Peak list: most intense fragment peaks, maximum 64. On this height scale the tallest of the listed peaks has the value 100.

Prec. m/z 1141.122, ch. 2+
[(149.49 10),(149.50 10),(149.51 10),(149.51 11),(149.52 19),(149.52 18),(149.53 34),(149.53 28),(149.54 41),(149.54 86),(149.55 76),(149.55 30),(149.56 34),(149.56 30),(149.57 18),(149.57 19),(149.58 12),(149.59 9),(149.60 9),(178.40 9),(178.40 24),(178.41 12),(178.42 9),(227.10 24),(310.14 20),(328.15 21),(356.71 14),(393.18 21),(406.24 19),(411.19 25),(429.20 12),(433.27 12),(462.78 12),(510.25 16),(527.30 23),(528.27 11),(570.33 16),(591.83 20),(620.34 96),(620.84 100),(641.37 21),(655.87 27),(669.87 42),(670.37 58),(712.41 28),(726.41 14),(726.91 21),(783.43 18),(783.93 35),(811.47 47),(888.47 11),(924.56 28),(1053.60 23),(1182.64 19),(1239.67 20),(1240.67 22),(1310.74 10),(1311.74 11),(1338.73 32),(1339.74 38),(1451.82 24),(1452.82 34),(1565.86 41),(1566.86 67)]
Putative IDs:
* [TMTpro]-QHAAVLEEGVLNPETTVVA, 99%
Modified residues: a TMTpro tag on the N-terminus
Elemental formula: C94[13C]7H166N24[15N]2O33
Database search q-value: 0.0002
From protein: Bifunctional 3'-phosphoadenosine 5'-phosphosulfate synthase 1 (PAPSS1, O43252)
Cleavage: one end was not made by the enzyme
Order not shown by the fragments: P13-A19
What each peak is: b1 at 433.27, b2 at 570.33, b3 at 641.37, b4 at 712.41, b5 at 811.47, b6 at 924.56, b7 at 1053.60, b8 at 1182.64, b9 at 1239.67, b9^2 at 620.34, b10 at 1338.73, b10^2 at 669.87, b11 at 1451.82, b11^2 at 726.41, b12 at 1565.86, b12^2 at 783.43, a10 at 1310.74, PET-18 internal at 310.14, PET internal at 328.15, LEEG internal at 429.20, PETTV internal at 528.27, b9^2+i at 620.84, b10^2+i at 670.37, b11^2+i at 726.91, b9+i at 1240.67, a10+i at 1311.74, b10+i at 1339.74, b11+i at 1452.82, b12+i at 1566.86

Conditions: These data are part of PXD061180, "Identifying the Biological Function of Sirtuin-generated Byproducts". Sample organism: Homo sapiens. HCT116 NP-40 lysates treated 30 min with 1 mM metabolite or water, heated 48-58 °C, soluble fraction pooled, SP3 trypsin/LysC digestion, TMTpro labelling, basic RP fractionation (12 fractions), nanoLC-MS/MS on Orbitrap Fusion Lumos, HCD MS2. Sample conditions: strain: HCT116; material: cell lysate; extract: soluble fraction after 48-58 °C heat gradient; multiplexed treatments: water control, O-acetyl-ADP-ribose, ADP-ribose, nicotinamide, NAD, AMP (1 mM each). Digestion was done with trypsin. Fragmentation was carried out by HCD, with Orbitrap Fusion Lumos as the instrument.